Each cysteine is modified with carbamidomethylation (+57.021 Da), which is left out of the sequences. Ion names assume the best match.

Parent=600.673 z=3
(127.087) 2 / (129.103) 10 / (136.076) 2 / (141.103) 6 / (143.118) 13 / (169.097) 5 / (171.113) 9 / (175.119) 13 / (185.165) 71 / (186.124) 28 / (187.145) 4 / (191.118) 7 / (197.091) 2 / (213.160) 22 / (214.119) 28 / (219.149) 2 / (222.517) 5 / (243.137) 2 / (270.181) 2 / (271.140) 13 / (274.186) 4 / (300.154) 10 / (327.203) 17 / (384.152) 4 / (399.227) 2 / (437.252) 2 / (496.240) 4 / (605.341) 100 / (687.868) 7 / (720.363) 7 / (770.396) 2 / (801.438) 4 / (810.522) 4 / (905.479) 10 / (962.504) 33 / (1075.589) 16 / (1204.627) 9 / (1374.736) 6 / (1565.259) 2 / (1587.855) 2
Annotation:
136.076  Y immonium
141.103  internal PA-CO
143.118  internal GL-CO
169.097  internal PA
171.113  internal GL
175.119  y_1
185.165  a_2
186.124  internal GK
213.160  b_2
214.119  internal VN
270.181  internal VGL
271.140  internal NVG
274.186  y_2
300.154  internal GLE
327.203  b_3
399.227  internal VGLE
437.252  y_3
605.341  y_5
687.868  y_13++
720.363  y_6
905.479  y_8
962.504  y_9
1075.589  y_10
1204.627  y_11
1374.736  y_13
1587.855  y_15
Interpretation: IVNVGLELGGKDPAYVR
Estimated confidence: 0.99
Monoisotopic mass: 1798.9941 Da; Explained intensity: 89%; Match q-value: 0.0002; Stretches of unproven order: I1-V2, G5-L6, G10-K11, P13-A14

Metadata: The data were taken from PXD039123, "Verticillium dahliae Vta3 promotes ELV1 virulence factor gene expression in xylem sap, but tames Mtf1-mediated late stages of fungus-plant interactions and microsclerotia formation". The specimen is from Verticillium dahliae JR2. Recorded for this sample: strain: JR2; material: mycelium; medium: potato dextrose medium; time: 5 days growth; extract: GFP-Trap pull-down eluate. Peptides were produced with trypsin as the protease. The data come from Q Exactive HF. Where isotope peaks gave a fragment's charge, it was converted to its singly charged m/z.